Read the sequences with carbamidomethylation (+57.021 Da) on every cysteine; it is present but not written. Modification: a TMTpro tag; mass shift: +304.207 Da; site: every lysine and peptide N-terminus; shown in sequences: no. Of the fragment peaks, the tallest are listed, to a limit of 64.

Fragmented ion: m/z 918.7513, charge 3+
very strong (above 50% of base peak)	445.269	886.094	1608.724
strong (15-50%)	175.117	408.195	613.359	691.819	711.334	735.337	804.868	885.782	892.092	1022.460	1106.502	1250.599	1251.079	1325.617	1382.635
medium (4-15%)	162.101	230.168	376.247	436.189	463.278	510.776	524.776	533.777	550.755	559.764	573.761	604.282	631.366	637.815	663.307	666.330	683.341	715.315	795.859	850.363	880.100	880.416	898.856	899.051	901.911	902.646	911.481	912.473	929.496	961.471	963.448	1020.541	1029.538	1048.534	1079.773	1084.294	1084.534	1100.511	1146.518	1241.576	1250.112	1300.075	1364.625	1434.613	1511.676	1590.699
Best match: AS(ph)PAPGSGHPEGPGAHLDMNSLDR
Assignment confidence: 99%
Also possible: none
Modifications: phosphorylation on S2 | Intensity explained: 71% | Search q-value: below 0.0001 | Protein: Mitochondrial import receptor subunit TOM70 (TOMM70, O94826) | Position in protein: 90-113 | Organism: Homo sapiens
Peak labels:
175.117: y1 +R
735.337: y6
850.363: y7 +D
963.448: y8 +L
1100.511: y9 +H
550.755: y9^2+
1325.617: y12 +PGA
663.307: y12^2+
1382.635: y13 +G
691.819: y13^2+
1511.676: y14 +E
1608.724: y15 +P
804.868: y15^2+
901.911: y17^2+ +GH
1022.460: y20^2+ +PGS
1106.502: y22^2+ +PA
376.247: b1 +A
711.334: b4 +S(ph)PA
1146.518: b9
573.761: b9^2+
715.315: b12^2+ +PEG
1364.625: y13-H2O
795.859: y15-H2O^2+
445.269: b2-H3PO4
613.359: b4-H3PO4
911.481: b8-H3PO4
1048.534: b9-H3PO4
524.776: b9-H3PO4^2+
637.815: b11-H3PO4^2+
666.330: b12-H3PO4^2+
961.471: b18-H3PO4^2+
1241.576: b23-H3PO4^2+
683.341: a4
886.094: precursor-H3PO4^3+
436.189: internal PGSGH

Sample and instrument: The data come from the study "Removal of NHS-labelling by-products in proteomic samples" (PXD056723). The study covers Homo sapiens and Bos taurus. Conditions of this sample: strain: Expi293; material: cell line tryptic peptides; treatment: pooled quench conditions; extract: phosphopeptide enriched (Zr IMAC); pooled channels: Tris, hydroxylamine, methylamine quench. The digest was prepared with trypsin. Recorded with HCD fragmentation (instrument: Orbitrap Ascend).